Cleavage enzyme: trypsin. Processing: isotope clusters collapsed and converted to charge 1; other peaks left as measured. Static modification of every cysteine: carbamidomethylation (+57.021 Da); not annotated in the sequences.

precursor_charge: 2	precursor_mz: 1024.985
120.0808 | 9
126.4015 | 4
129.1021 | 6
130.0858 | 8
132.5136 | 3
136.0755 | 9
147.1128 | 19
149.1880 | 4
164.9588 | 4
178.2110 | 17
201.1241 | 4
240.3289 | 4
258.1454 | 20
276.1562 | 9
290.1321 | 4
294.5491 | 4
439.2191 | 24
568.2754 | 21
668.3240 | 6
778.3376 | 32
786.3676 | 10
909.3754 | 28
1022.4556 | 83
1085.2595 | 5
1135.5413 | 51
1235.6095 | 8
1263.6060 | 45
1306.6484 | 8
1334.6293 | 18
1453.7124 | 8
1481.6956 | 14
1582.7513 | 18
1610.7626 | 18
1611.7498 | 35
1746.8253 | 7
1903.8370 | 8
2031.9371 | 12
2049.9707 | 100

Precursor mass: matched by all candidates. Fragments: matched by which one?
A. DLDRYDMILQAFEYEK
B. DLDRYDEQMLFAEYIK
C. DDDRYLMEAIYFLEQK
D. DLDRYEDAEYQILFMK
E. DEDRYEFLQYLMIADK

Candidate A, DLDRYDMILQAFEYEK.

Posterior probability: 99%
Peak assignments: F immonium 120.0808 | y1-H2O+ 129.1021 | y1-NH3+ 130.0858 | Y immonium 136.0755 | y1+ 147.1128 | a2+ 201.1241 | y2-H2O+ 258.1454 | y2+ 276.1562 | y3+ 439.2191 | b9++ 568.2754 | b6+ 778.3376 | y6+ 786.3676 | b7+ 909.3754 | b8+ 1022.4556 | b9+ 1135.5413 | a10+ 1235.6095 | b10+ 1263.6060 | a11+ 1306.6484 | b11+ 1334.6293 | a12+ 1453.7124 | b12+ 1481.6956 | a13+ 1582.7513 | b13+ 1610.7626